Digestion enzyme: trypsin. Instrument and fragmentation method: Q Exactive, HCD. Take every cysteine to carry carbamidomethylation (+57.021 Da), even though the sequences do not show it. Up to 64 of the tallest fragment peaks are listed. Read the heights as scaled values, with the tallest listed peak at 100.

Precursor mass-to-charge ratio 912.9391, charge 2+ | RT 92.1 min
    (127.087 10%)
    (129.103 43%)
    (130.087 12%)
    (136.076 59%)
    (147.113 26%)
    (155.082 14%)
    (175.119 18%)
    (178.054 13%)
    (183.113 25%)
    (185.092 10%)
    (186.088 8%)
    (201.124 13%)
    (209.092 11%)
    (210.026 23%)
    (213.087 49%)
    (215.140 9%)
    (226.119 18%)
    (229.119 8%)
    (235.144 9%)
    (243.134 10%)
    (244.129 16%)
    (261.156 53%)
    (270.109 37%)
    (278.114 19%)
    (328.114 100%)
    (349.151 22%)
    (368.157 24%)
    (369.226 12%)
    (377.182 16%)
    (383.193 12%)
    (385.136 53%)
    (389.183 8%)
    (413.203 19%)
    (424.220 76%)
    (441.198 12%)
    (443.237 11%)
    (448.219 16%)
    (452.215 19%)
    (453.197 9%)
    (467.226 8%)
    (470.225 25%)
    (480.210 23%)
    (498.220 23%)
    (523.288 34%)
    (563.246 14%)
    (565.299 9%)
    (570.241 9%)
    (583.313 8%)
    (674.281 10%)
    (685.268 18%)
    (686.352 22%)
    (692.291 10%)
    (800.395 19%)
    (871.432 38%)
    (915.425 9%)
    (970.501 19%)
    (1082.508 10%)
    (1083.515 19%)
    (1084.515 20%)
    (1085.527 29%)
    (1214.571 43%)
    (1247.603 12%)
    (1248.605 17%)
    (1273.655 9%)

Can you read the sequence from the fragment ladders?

The precursor ion (m/z 912.9391, charge 2+) has a neutral mass of 1823.864 Da.

y series, C-terminal end first, starting from the mass of water plus a proton (19.018):
y1 147.113: +128.095 = K
y2 261.156: +114.043 = N
y3 424.220: +163.064 = Y
y4 523.288: +99.068 = V
y5 686.352: +163.064 = Y
y6 800.395: +114.043 = N
y7 871.432: +71.037 = A
y8 970.501: +99.069 = V
y9 1085.527: +115.026 = D
y10 1214.571: +129.044 = E
Going from the last y ion to the whole peptide (MH+): 610.30 = residues not identified by this step

b ladder, starting at 1.007 for a proton, read from the N-terminus:
b? 383.193: +382.186 = residues not identified by this step
b? 498.220: +115.027 = D

Joining the ladders at b 498.220 and y 1214.571: 113.09 = L/I

The steps fix {382.186}DLEDVANYVYNK, where a mass stands for residues that they leave open. I and L are not distinguished.

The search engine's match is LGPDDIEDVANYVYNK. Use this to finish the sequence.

The gap of 382.186 is LGPD, calculated 382.185.
Peptide mass: 1823.858 Da (calculated).

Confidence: very high
Peaks accounted for: 129.103 is y_1-18 | 130.087 is y_1-17 | 136.076 is Imm-Y | 147.113 is y_1 | 244.129 is y_2-17 | 261.156 is y_2 | 270.109 is internal GPD | 328.114 is internal PDD | 349.151 is internal ANY | 377.182 is internal NYV | 383.193 is b_4 | 385.136 is internal GPDD | 424.220 is y_3 | 441.198 is internal PDDI | 448.219 is internal VANY | 470.225 is a_5 | 480.210 is b_5-18 | 498.220 is b_5 | 523.288 is y_4 | 570.241 is internal PDDIE | 685.268 is internal PDDIED | 686.352 is y_5 | 800.395 is y_6 | 871.432 is y_7 | 970.501 is y_8 | 1085.527 is y_9 | 1214.571 is y_10